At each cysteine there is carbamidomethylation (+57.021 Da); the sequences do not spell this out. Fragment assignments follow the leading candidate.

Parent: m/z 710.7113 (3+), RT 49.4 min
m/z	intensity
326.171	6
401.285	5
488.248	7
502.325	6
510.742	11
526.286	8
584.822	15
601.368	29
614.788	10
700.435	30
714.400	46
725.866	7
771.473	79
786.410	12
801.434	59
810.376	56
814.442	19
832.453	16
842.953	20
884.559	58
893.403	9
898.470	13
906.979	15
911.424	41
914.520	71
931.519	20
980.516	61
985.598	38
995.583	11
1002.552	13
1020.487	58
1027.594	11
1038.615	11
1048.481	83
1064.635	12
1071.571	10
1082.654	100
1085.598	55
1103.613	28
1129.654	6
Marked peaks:
- 401.29: y3
- 601.37: y5
- 700.44: y6
- 771.47: y7
- 884.56: y8
- 985.60: y9
- 1082.65: y10
- 786.41: y14^2+
- 842.95: y15^2+
- 906.98: y16^2+
- 980.52: y17^2+
- 810.38: b7
- 911.42: b8
- 1048.48: b9
- 1064.64: y10-18
- 898.47: y16-17^2+
- 893.40: b8-18
- 614.79: b11-18^2+
- 1020.49: a9
Proposed sequence: AVFQLNDTHPTIAVAELLR, carrying a sodium ion in place of a proton (+21.982 Da) at an undetermined site
Probability correct: 0.90
Next best: none in contention
Protein match: Alpha-1,4 glucan phosphorylase (PPAR00522_LOCUS10682, A0A7S0V133)
Protein positions: 366-384
Neutral mass: 2129.112 Da

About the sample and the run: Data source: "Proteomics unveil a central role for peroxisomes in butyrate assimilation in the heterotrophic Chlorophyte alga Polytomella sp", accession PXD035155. Sample from Polytomella sp. SAG 198.80. The sample: strain: SAG 198.80; material: cells; medium: HBP medium with butyrate (1 gC/L); time: exponential growth phase. The protease here was trypsin. The data come from Q Exactive HF.